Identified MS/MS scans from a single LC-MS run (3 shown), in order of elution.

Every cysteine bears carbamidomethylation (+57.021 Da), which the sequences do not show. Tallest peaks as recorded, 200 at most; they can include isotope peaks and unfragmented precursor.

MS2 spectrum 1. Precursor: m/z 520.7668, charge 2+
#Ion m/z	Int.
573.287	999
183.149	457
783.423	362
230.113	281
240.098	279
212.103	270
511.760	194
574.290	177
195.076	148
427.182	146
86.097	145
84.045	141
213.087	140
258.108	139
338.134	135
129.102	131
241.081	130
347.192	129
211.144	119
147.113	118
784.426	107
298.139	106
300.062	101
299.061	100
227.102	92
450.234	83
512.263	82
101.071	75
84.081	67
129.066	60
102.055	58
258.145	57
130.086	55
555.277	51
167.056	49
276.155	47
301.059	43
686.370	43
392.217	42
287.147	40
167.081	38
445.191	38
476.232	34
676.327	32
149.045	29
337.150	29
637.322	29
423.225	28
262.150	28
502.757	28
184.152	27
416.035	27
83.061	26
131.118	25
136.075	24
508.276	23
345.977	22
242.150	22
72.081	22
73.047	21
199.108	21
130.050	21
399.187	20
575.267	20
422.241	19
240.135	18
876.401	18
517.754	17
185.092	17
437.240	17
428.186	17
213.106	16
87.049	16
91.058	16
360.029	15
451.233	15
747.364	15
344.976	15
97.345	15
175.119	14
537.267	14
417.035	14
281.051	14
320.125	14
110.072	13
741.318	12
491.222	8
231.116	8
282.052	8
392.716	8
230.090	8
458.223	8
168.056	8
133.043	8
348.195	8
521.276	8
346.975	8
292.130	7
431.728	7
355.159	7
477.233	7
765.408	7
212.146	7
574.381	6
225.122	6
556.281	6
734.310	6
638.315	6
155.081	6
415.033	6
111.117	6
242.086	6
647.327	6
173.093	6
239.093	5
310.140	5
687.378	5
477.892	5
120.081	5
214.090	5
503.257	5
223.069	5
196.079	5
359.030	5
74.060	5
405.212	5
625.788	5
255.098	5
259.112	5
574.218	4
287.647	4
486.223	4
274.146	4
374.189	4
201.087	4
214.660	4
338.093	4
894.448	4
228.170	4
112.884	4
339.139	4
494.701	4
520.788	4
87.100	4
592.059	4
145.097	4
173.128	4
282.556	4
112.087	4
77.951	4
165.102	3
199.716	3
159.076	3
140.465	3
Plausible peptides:
1. QEPIPEAEK | 0.99
Molecular formula: C45H73N11O17
Explained intensity: 75%
Cleavages seen: 7 of 8
Order not shown by the fragments: Q1-E2
Peak annotations: 147.113 (y1), 276.155 (y2), 347.192 (y3), 476.232 (y4), 573.287 (y5), 287.147 (y5^2), 686.370 (y6), 783.423 (y7), 392.217 (y7^2), 258.108 (b2), 355.159 (b3), 129.102 (y1-H2O), 130.086 (y1-NH3), 258.145 (y2-H2O), 458.223 (y4-H2O), 555.277 (y5-H2O), 765.408 (y7-H2O), 894.448 (y8-H2O), 240.098 (b2-H2O), 241.081 (b2-NH3), 337.150 (b3-H2O), 338.134 (b3-NH3), 450.234 (b4-H2O), 676.327 (b6-H2O), 747.364 (b7-H2O), 876.401 (b8-H2O), 101.071 (a1), 230.113 (a2), 511.760 (precursor-H2O^2), 173.093 (internal EA-CO), 183.149 (internal PI-CO), 199.108 (internal EP-CO), 201.087 (internal EA), 211.144 (internal PI), 227.102 (internal EP), 298.139 (internal PEA), 427.182 (internal PEAE), 437.240 (internal EPIP), 508.276 (internal PIPEA), 637.322 (internal PIPEAE), 84.045 (immonium E-H2O), 84.081 (immonium K-NH3), 86.097 (immonium L/I), 102.055 (immonium E), 87.100 (immonium L/I isotope), 184.152 (internal PI-CO isotope), 212.146 (internal PI isotope), 231.116 (a2 isotope), 242.086 (b2-NH3 isotope), 259.112 (b2 isotope), 287.647 (y5^2 isotope), 339.139 (b3-NH3 isotope), 348.195 (y3 isotope), 392.716 (y7^2 isotope), 428.186 (internal PEAE isotope), 451.233 (b4-H2O isotope), 477.233 (y4 isotope), 512.263 (precursor-H2O^2 isotope), 556.281 (y5-H2O isotope), 574.290 (y5 isotope), 687.378 (y6 isotope), 784.426 (y7 isotope)

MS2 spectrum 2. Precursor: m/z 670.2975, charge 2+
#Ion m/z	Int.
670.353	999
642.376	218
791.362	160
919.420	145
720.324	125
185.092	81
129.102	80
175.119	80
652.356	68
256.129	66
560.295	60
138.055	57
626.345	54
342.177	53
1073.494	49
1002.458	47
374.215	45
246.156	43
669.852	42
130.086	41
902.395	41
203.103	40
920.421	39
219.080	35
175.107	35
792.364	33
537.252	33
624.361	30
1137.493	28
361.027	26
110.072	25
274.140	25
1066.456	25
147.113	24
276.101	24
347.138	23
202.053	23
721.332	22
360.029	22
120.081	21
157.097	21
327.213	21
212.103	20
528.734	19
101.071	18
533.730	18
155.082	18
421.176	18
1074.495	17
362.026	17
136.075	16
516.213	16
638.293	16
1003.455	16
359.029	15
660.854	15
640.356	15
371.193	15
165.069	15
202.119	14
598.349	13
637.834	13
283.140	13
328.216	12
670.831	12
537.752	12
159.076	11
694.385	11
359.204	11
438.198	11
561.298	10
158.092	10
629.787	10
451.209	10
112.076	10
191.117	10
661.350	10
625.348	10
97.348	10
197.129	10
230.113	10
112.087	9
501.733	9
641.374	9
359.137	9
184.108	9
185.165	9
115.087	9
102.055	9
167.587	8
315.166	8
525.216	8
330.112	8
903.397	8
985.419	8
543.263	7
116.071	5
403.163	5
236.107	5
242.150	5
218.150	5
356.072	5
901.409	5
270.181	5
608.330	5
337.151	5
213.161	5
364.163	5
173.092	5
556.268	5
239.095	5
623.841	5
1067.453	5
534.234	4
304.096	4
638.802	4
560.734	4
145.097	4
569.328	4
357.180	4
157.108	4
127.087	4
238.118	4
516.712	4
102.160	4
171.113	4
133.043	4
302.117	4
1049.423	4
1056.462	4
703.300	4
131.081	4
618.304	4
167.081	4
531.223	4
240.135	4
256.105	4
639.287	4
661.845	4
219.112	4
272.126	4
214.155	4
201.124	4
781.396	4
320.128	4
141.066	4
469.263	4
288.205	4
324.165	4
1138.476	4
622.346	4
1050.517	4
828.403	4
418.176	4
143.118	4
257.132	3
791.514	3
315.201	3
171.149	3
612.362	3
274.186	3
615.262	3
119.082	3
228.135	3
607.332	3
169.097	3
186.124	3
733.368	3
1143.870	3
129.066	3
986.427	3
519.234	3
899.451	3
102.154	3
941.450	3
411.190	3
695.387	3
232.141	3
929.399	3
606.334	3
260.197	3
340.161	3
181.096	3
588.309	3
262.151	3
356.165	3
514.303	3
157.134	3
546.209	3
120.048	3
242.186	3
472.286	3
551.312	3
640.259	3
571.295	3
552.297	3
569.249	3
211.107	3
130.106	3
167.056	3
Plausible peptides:
1. TTAM(+15.99)QACWQAR | 0.99
Molecular formula: C54H86N18O18S2
Explained intensity: 37%
Cleavages seen: 9 of 10
Order not shown by the fragments: none
Peak annotations: 175.119 (y1), 246.156 (y2), 374.215 (y3), 560.295 (y4), 720.324 (y5), 791.362 (y6), 919.420 (y7), 1066.456 (y8), 533.730 (y8^2), 1137.493 (y9), 569.249 (y9^2), 203.103 (b2), 274.140 (b3), 421.176 (b4), 157.108 (y1-H2O), 158.092 (y1-NH3), 543.263 (y4-NH3), 703.300 (y5-NH3), 902.395 (y7-NH3), 1002.458 (y8-CH4SO), 1049.423 (y8-NH3), 501.733 (y8-CH4SO^2), 525.216 (y8-NH3^2), 1073.494 (y9-CH4SO), 537.252 (y9-CH4SO^2), 560.734 (y9-NH3^2), 185.092 (b2-H2O), 256.129 (b3-H2O), 403.163 (b4-H2O), 531.223 (b5-H2O), 175.107 (a2), 145.097 (internal TA-CO), 155.082 (internal TA-H2O), 173.092 (internal TA), 219.080 (internal AM(+15.99)), 276.101 (internal M(+15.99)Q), 302.117 (internal TAM(+15.99)-H2O), 320.128 (internal TAM(+15.99)), 347.138 (internal AM(+15.99)Q), 418.176 (internal AM(+15.99)QA), 546.209 (internal QACW), 101.071 (immonium Q), 112.087 (immonium R-NH3), 133.043 (immonium C(cam)), 257.132 (b3-H2O isotope), 534.234 (y8^2 isotope), 537.752 (y9-CH4SO^2 isotope), 561.298 (y4 isotope), 721.332 (y5 isotope), 792.364 (y6 isotope), 903.397 (y7-NH3 isotope), 920.421 (y7 isotope), 1003.455 (y8-CH4SO isotope), 1067.453 (y8 isotope), 1074.495 (y9-CH4SO isotope)

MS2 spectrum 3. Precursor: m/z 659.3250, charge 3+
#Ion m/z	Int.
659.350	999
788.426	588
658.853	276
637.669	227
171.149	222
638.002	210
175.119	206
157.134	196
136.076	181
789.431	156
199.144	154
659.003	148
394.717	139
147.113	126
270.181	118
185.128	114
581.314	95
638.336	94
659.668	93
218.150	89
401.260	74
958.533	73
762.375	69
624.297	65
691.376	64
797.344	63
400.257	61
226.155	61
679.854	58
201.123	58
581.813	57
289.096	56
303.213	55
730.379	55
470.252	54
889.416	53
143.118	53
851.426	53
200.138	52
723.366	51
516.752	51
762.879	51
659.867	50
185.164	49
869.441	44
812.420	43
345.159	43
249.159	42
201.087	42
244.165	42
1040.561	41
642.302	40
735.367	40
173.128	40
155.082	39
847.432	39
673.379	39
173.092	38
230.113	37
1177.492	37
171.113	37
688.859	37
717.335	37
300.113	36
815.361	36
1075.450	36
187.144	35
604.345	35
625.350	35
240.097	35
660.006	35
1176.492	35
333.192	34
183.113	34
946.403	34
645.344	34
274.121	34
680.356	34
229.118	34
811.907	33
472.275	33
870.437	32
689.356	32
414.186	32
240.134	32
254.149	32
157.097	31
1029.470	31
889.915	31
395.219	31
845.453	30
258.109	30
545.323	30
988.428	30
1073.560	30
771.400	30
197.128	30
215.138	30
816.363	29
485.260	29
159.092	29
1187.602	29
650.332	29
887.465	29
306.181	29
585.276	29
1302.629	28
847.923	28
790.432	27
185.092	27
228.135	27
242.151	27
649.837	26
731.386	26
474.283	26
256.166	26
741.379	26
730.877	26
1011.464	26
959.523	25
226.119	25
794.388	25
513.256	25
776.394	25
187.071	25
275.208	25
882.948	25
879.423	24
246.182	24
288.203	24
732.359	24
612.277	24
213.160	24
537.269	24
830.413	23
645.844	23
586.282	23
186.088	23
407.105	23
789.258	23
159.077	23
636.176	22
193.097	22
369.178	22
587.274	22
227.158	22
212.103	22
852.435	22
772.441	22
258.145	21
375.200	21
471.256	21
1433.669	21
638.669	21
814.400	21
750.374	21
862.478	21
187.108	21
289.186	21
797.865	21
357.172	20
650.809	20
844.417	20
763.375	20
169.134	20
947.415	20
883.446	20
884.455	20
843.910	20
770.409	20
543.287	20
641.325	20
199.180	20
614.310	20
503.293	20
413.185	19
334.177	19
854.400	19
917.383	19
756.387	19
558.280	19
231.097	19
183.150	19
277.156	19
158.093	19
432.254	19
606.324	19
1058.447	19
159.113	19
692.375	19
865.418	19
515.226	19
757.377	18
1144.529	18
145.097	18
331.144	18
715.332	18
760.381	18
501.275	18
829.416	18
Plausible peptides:
1. VVALCMDNDGIPSTAEKR | 0.99
Molecular formula: C81H138N24O29S2
Explained intensity: 23%
Cleavages seen: 15 of 17
Order not shown by the fragments: L4-C5
Peak annotations: 175.119 (y1), 303.213 (y2), 432.254 (y3), 503.293 (y4), 604.345 (y5), 691.376 (y6), 788.426 (y7), 394.717 (y7^2), 958.533 (y9), 1073.560 (y10), 1187.602 (y11), 1302.629 (y12), 1433.669 (y13), 717.335 (y13^2), 889.416 (y16^2), 199.144 (b2), 270.181 (b3), 1075.450 (b10), 158.093 (y1-NH3), 770.409 (y7-H2O), 771.400 (y7-NH3), 171.149 (a2), 345.159 (internal ALC), 407.105 (internal CMD), 614.310 (internal PSTAEK), 395.219 (y7^2 isotope), 692.375 (y6 isotope), 789.431 (y7 isotope), 790.432 (y7 2nd isotope), 889.915 (y16^2 isotope)
Likely co-fragmented peptide: ALAEQEGVTEMTEDHWK/3 at m/z 658.63, with 147.113 (y1), 185.128 (b2), 256.166 (b3), 333.192 (y2), 470.252 (y3), 585.276 (y4), 946.403 (y7), 1176.492 (y9)

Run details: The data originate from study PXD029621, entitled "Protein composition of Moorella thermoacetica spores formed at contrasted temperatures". In terms of species, the sample is from Moorella thermoacetica ATCC 39073. Peptides were produced with trypsin as the protease. The instrument in this experiment was Exactive Plus; ions were fragmented by HCD.